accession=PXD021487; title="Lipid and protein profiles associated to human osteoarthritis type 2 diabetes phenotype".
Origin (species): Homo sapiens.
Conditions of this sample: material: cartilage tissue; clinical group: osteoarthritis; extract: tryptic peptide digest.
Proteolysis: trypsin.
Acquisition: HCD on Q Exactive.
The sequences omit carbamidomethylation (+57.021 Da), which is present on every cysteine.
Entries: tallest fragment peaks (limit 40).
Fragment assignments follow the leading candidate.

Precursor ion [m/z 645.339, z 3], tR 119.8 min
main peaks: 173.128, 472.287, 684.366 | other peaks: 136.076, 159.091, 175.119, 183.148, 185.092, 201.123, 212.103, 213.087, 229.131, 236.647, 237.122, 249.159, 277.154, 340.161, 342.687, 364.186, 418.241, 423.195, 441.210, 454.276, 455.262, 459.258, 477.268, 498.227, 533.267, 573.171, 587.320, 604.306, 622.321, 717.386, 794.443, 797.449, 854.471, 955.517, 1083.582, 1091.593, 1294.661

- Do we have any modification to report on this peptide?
  No modifications to list.

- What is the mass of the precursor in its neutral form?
  Taking the proton mass 1.00728 off the m/z and then multiplying by 3 gives 1932.995 Da.

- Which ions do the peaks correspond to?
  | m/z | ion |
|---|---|
| 472.29 | y4 |
| 684.37 | y6 |
| 173.13 | a2 |
| 136.08 | immonium Y |
| 201.12 | b2 |
| 854.47 | y8 |
| 364.19 | b3 |
| 249.16 | int(YL-CO) |
| 212.10 | int(PN) |
| 340.16 | int(PNQ) |
| 955.52 | y9 |
| 175.12 | y1 |
| 277.15 | int(YL) |
| 213.09 | int(PD) |
| 455.26 | y4-NH3 |
| 185.09 | int(PD-CO) |
| 454.28 | y4-H2O |
| 477.27 | b4 |
| 342.69 | y6++ |
| 498.23 | int(PNQTG) |
| 1083.58 | y10 |
| 441.21 | int(PNQT) |
| 622.32 | b5-H2O |
| 1294.66 | y12 |
| 236.65 | y4++ |
| 459.26 | b4-H2O |
| 797.45 | y7 |

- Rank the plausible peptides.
  - TVYLYPNQTGLPDPLSR [0.99]

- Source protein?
  Aggrecan core protein (ACAN, P16112), residues 652 to 668.

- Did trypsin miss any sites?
  No.

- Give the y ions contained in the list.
  y1, y4, y6, y7, y8, y9, y10 and y12.